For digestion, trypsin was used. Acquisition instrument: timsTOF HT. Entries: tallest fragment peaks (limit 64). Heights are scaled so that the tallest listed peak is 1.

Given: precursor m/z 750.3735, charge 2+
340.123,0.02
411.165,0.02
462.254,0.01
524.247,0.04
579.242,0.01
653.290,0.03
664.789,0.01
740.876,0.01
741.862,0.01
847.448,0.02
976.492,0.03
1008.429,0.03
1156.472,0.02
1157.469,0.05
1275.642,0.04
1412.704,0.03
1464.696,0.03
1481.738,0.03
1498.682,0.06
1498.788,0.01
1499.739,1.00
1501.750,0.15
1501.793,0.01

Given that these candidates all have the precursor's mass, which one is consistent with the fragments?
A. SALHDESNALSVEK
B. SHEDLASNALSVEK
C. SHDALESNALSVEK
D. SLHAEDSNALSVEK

C, sequence SHDALESNALSVEK.

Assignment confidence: 99%
Assignments: precursor (1499.739), b5 (524.247), y12 (1275.642), y9 (976.492), y13 (1412.704), b6 (653.290), b4 (411.165), y8 (847.448), b3 (340.123), precursor-NH3++ (741.862), y4 (462.254)